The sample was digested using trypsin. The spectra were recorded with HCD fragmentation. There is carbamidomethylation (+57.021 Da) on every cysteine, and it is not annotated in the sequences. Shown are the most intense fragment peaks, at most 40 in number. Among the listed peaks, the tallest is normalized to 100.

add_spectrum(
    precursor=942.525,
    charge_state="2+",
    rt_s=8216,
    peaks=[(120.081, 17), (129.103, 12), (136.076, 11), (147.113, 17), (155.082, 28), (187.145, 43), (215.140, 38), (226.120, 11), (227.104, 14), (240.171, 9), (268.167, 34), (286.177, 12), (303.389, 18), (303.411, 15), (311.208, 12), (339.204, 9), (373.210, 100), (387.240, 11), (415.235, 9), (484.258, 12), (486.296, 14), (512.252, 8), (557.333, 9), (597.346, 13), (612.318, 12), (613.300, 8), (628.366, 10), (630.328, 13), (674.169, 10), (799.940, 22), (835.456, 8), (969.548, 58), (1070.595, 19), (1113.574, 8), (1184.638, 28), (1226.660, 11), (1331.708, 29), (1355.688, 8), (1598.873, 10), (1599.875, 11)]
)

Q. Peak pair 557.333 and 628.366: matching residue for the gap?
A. The gap amounts to 71.033; the matching residue is alanine (A) at residue mass 71.037.

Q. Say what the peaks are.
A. {"147.113": "y1 +K", "373.210": "y3 +PE", "486.296": "y4 +L", "557.333": "y5 +A", "628.366": "y6 +A", "969.548": "y9 +PML", "1070.595": "y10 +T", "1184.638": "y11 +N", "1331.708": "y12 +F", "1598.873": "y15 +PGL", "799.940": "y15²⁺", "835.456": "y16²⁺ +A", "215.140": "b2 +TI", "286.177": "b3 +A", "129.103": "y1-H2O", "268.167": "b3-H2O", "187.145": "a2", "155.082": "PG internal", "226.120": "APG internal", "227.104": "PE internal", "339.204": "IAPG internal", "415.235": "PGLF internal", "484.258": "PMLAA internal", "597.346": "PMLAAL internal", "630.328": "PGLFNT internal", "120.081": "imm. F", "1599.875": "y15 13C"}

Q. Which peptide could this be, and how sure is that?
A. TIAPGLFNTPMLAALPEK (confidence 0.99)

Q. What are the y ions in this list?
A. y1, y3, y4, y5, y6, y9, y10, y11, y12, y15 and y16.

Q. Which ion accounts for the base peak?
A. m/z 373.210 is due to y3, that is, the last 3 residues (PEK), charge 1+.

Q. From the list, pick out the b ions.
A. b2 and b3.